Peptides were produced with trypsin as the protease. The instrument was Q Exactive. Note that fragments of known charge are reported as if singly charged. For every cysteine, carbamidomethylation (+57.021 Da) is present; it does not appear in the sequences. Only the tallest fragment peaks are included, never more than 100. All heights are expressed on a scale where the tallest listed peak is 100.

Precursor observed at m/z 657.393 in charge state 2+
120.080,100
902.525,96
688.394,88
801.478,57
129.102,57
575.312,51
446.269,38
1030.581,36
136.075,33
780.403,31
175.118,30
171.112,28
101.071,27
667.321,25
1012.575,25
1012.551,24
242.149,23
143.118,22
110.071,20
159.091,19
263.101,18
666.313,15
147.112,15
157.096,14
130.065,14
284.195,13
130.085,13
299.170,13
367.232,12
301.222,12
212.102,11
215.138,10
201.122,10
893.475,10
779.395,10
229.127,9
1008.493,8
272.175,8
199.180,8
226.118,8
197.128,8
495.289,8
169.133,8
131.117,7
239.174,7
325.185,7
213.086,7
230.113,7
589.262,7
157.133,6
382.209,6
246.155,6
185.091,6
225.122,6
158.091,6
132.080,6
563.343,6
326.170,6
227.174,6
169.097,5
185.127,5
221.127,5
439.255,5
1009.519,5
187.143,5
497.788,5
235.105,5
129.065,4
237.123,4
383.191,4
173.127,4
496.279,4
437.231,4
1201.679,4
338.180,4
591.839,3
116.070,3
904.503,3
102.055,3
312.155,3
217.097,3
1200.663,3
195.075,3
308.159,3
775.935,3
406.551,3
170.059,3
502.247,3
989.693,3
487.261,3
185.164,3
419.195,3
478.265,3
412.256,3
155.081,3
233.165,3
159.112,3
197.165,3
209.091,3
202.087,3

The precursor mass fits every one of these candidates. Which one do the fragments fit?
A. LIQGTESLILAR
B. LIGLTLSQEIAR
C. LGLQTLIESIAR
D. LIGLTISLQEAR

C; LGLQTLIESIAR. How many b and y ions match? 6 for A, 5 for B, 11 for C and 5 for D.

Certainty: 99%
Peaks accounted for: imm. Q = 101.071 | imm. E = 102.055 | a2 = 143.118 | y1-NH3 = 158.091 | b2 = 171.112 | y1 = 175.118 | y2-NH3 = 229.127 | y2 = 246.155 | b3 = 284.195 | GLQ internal = 299.170 | b4 = 412.256 | y4 = 446.269 | b5-H2O = 495.289 | b5-NH3 = 496.279 | y5 = 575.312 | y11-H2O++ = 591.839 | y6 = 688.394 | y7 = 801.478 | y8 = 902.525 | y9-H2O = 1012.575 | y9 = 1030.581